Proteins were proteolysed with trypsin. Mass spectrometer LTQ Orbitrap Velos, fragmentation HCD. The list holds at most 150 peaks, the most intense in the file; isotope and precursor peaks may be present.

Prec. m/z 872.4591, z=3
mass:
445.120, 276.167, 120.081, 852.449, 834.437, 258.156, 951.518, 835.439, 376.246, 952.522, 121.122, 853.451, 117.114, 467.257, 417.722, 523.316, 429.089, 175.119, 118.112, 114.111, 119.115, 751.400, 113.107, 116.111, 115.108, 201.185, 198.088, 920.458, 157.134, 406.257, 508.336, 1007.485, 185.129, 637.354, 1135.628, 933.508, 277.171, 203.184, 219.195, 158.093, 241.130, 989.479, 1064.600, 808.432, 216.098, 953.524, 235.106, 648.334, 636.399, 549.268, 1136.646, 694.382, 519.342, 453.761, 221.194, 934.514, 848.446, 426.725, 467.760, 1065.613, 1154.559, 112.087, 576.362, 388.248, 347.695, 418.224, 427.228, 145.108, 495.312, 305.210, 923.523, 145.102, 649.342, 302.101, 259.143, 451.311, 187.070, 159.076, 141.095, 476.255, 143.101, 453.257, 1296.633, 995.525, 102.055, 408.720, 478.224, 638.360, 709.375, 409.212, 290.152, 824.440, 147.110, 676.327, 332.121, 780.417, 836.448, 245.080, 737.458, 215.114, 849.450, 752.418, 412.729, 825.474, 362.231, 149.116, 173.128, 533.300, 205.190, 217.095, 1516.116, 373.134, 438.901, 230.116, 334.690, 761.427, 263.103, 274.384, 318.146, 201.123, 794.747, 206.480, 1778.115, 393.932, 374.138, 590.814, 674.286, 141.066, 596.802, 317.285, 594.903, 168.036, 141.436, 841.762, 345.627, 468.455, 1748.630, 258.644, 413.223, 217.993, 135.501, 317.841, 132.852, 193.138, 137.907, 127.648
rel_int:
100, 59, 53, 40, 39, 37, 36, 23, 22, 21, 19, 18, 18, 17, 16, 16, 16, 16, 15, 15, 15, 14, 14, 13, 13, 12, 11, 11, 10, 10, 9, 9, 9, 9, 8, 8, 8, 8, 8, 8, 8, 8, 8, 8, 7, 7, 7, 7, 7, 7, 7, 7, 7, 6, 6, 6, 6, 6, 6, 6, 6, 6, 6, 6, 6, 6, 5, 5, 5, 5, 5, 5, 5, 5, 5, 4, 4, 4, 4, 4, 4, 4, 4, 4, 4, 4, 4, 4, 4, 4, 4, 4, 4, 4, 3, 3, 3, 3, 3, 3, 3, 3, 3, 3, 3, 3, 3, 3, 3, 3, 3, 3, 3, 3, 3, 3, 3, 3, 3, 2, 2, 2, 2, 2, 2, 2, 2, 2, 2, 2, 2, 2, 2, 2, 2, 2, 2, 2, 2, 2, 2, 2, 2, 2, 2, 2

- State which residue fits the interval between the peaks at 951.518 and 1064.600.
  The gap amounts to 113.082; the matching residue is leucine or isoleucine (L/I) at residue mass 113.084.

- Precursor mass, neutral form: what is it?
  Multiplying (m/z − 1.00728) by 3 gives a neutral mass of 2614.355 Da.

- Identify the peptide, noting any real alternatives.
  1. (itraq8)-AFNGGTVLAIAGEDFSIVASDTR (99%)

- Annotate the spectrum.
  y2 = 276.167; b6 = 852.449; b6-H2O = 834.437; y2-H2O = 258.156; b7 = 951.518; b6-H2O M+1 = 835.439; b1 = 376.246; b7 M+1 = 952.522; reporter = 121.122; b6 M+1 = 853.451; reporter = 117.114; b2 = 523.316; y1 = 175.119; reporter = 118.112; reporter = 114.111; reporter = 119.115; b5 = 751.400; reporter = 113.107; reporter = 116.111; reporter = 115.108; internal GGT-H2O = 198.088; internal LA-CO = 157.134; internal LA = 185.129; b3 = 637.354; b9 = 1135.628; b7-H2O = 933.508; y2 M+1 = 277.171; y1-NH3 = 158.093; b8 = 1064.600; internal GGT = 216.098; b7 M+2 = 953.524; internal FS = 235.106; y6 = 648.334; y5 = 549.268; b9 M+1 = 1136.646; b4 = 694.382; b7-H2O M+1 = 934.514; y8 = 848.446; b8 M+1 = 1065.613; imm. R-NH3 = 112.087; a2 = 495.312; tag ion = 305.210; a7 = 923.523; y6 M+1 = 649.342; internal GED = 302.101; y2-NH3 = 259.143; internal GE = 187.070; internal GT = 159.076; y9 = 995.525; imm. E = 102.055; y4 = 478.224; b3 M+1 = 638.360; b6-H2O M+2 = 836.448; internal ED = 245.080; y8 M+1 = 849.450; internal TV-CO = 173.128; internal FS-H2O = 217.095; internal AGED = 373.134; y7 = 761.427; internal DF = 263.103; internal TV = 201.123; internal GT-H2O = 141.066

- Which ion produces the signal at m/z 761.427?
  What appears at m/z 761.427 is y7, namely the last 7 residues (IVASDTR), charge 1+.

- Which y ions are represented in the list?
  y1, y2, y4, y5, y6, y7, y8 and y9.

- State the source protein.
  Proteasome subunit beta type-1 (Psmb1, P18421, Rattus norvegicus), residues 33 to 55.

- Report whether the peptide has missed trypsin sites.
  No, none.